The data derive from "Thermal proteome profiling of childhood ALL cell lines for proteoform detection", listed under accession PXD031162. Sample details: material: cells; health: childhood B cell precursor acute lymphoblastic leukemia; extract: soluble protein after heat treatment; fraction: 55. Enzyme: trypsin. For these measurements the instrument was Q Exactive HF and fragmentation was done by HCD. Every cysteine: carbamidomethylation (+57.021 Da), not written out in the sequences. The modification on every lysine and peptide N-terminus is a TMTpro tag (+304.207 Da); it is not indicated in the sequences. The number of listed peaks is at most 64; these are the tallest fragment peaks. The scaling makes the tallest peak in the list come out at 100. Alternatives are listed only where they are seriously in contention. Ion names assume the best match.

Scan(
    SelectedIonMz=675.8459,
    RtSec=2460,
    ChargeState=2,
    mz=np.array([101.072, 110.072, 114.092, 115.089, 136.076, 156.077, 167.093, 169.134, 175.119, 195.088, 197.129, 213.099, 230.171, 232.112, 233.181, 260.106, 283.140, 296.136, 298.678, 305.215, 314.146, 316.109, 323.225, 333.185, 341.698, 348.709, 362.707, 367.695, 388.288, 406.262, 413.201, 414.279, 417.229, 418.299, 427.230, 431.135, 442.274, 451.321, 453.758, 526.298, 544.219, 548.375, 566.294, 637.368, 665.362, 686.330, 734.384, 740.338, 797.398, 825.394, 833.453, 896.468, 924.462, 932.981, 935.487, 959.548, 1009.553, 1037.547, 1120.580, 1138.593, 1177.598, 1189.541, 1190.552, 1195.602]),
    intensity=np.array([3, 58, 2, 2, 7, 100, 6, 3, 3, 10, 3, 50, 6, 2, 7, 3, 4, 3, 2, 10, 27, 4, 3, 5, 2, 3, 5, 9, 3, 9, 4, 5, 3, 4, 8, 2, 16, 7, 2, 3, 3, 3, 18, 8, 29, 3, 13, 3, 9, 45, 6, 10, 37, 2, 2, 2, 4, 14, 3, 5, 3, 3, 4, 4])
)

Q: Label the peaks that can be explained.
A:
156.077,y1 +H
213.099,y2 +G
314.146,y3 +T
427.230,y4 +L
526.298,y5 +V
686.330,y6 +C
406.262,b1 +T
566.294,b2 +C
665.362,b3 +V
825.394,b4 +C
924.462,b5 +V
1037.547,b6 +L
1138.593,b7 +T
195.088,y2-H2O
296.136,y3-H2O
1120.580,b7-H2O
1177.598,b8-H2O
637.368,a3
797.398,a4
896.468,a5
1009.553,a6
232.112,int CV-CO
260.106,int CV
110.072,immonium H
305.215,intact tag

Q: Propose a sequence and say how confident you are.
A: TCVCVLTGH
Reliability: near certain, 99%

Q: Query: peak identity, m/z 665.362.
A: The peak at m/z 665.362 is assigned to b3, which represents the first 3 residues (TCV), charge 1+.